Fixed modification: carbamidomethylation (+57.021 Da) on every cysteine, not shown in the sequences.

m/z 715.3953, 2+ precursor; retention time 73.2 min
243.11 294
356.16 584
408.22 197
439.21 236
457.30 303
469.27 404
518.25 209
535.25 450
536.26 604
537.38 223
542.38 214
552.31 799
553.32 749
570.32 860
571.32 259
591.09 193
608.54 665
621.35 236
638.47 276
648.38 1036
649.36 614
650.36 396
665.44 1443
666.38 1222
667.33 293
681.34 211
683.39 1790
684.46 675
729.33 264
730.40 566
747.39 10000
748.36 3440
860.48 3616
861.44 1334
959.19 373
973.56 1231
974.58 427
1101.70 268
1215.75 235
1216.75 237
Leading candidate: TLNQLLPNQFNK
Probability correct: 99%
Not ruled out: none
Modifications: none
Monoisotopic mass: 1428.7725 Da
Precursor mass error: +2.5 ppm
Share of listed intensity explained: 82%
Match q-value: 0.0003
Protein match: Cytidine deaminase (cdd, Q601H7)
Location: 117-128
Species: Mesomycoplasma hyopneumoniae
Residues whose order the peaks leave open: T1-L2, F10-K12
Fragment annotation:
408.22,y3+
536.26,y4+
650.36,y5+
747.39,y6+
860.48,y7+
973.56,y8+
1101.70,y9+
1215.75,y10+
608.54,y10++
457.30,b4+
570.32,b5+
683.39,b6+
243.11,y2-H2O+
518.25,y4-H2O+
729.33,y6-H2O+
730.40,y6-NH3+
439.21,b4-H2O+
552.31,b5-H2O+
665.44,b6-H2O+
542.38,a5+
537.38,y4+ 13C
571.32,b5+ 13C
684.46,b6+ 13C
748.36,y6+ 13C
861.44,y7+ 13C
974.58,y8+ 13C

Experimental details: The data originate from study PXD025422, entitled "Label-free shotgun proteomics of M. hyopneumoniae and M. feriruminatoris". The study covers Mesomycoplasma hyopneumoniae 232 and Mycoplasma feriruminatoris. Whole-proteome label-free shotgun comparison of a slow-growing mycoplasma (M. hyopneumoniae) and a fast-growing one (M. feriruminatoris) to study proteome features linked to growth rate. Cells of each species were grown in their own medium, lysed with urea or SDS buffer, with two biological replicates per condition and species. Recorded for this sample: strain: 232; material: cells; medium: Hayflick medium without glucose with 0.5% sodium pyruvate; time: 48 h growth. Digest: trypsin. These are CID spectra acquired on LTQ Orbitrap Velos. Fragment tolerance: 0.5 m/z.